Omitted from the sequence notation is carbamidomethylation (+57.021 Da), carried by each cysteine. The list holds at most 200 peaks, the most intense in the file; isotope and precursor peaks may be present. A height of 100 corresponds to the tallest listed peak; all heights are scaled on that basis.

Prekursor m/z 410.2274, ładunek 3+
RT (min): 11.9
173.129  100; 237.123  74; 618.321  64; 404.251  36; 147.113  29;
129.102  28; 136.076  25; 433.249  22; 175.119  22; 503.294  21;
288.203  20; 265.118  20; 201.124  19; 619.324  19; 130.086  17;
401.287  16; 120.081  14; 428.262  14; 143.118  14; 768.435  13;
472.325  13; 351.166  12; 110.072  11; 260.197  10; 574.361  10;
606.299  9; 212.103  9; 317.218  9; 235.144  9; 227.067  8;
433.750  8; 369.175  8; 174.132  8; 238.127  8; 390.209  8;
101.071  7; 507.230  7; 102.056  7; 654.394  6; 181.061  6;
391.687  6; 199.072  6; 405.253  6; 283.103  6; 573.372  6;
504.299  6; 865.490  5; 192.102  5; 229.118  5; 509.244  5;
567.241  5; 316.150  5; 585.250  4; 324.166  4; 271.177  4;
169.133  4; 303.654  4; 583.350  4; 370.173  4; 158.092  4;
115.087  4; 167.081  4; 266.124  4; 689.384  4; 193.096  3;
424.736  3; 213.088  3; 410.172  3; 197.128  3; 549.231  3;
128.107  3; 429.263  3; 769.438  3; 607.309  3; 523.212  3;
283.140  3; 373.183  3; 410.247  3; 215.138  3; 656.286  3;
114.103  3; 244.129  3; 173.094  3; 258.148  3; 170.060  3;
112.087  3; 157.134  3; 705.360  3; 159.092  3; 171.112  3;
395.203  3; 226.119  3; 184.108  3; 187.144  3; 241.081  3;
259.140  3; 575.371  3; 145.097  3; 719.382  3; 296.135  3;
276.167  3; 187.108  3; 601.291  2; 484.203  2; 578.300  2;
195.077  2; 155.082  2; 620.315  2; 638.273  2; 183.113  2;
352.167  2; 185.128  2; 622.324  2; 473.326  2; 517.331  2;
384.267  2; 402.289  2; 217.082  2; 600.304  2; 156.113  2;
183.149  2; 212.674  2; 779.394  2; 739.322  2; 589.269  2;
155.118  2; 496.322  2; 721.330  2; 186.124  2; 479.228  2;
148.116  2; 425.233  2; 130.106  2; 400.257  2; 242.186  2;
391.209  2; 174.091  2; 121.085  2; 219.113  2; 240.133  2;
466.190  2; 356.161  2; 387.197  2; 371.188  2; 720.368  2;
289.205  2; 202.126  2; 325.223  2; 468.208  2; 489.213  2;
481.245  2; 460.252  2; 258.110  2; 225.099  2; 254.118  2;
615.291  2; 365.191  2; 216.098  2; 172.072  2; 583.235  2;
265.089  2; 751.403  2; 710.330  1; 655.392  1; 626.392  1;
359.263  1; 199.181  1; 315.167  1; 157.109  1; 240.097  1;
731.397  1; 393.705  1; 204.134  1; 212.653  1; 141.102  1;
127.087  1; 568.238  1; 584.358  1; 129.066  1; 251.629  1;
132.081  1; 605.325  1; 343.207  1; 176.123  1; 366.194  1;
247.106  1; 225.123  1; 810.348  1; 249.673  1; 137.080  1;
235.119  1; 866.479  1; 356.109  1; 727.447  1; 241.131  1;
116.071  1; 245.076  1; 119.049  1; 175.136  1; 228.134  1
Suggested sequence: TYVPNASHVIK
Reliability: 99%
Alternatives: n/a
PTMs: none | Monoisotopic mass: 1227.6612 Da | Cleavages seen: 9 of 10 | From protein: Multifunctional protein URA2 (URA2, P07259) | Location: 1515-1525 | Specificity: one end was not made by the enzyme
Explained peaks: 237.123 a2, 147.113 y1, 129.102 y1-H2O, 136.076 Y immonium, 433.249 y8²⁺, 265.118 b2, 130.086 y1-NH3, 768.435 y7, 110.072 H immonium, 260.197 y2, 606.299 internal PNASHV, 433.750 y8²⁺+i, 238.127 a2+i, 507.230 internal PNASH, 654.394 y6, 865.490 y8, 324.166 internal SHV, 583.350 y5, 370.173 internal PNAS, 266.124 b2+i, 424.736 y8-NH3²⁺, 769.438 y7+i, 283.140 internal PNA, 395.203 internal ASHV, 296.135 internal ASH, 496.322 y4, 148.116 y1+i, 130.106 y1-H2O+i, 242.186 y2-H2O, 751.403 y7-NH3, 655.392 y6+i, 359.263 y3, 584.358 y5+i, 247.106 b2-H2O, 137.080 Y immonium+i

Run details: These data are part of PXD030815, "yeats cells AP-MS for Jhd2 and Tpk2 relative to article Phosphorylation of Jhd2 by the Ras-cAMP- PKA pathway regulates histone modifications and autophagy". The specimen is from Saccharomyces cerevisiae. Protein cleavage by trypsin. Data were collected with HCD fragmentation on Q Exactive HF.